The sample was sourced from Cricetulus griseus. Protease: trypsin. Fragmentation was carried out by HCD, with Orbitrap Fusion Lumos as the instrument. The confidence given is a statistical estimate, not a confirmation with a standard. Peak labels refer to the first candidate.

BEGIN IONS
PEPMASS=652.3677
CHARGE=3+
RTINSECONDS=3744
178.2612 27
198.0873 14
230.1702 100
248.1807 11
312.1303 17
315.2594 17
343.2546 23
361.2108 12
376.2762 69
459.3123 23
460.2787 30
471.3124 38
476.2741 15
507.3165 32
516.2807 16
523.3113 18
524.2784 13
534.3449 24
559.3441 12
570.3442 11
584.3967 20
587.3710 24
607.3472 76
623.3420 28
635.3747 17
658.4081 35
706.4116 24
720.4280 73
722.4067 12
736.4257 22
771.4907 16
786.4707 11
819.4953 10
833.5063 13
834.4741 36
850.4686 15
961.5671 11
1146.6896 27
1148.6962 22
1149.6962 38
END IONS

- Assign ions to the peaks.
  376.2762,y1
507.3165,y2
635.3747,y3
706.4116,y4
819.4953,y5
476.2741,b2
623.3420,b3
736.4257,b4
850.4686,b5
559.3441,b3-CH4SO
786.4707,b5-CH4SO
230.1702,intact tag

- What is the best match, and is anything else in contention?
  {"[TMT6plex]-M[Oxidation]VFINNTALAQMK[TMT6plex]": 0.90, "[TMT6plex]-MVFINNTALAQM[Oxidation]K[TMT6plex]": 0.10}
Same sequence; the site is what is uncertain.

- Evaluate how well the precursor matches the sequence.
  Calculation gives m/z 652.3668, hence an error of +1.4 ppm.

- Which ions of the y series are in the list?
  y1, y2, y3, y4 and y5.

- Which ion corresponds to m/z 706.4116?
  What appears at m/z 706.4116 is y4, namely the last 4 residues (AQMK), charge 1+.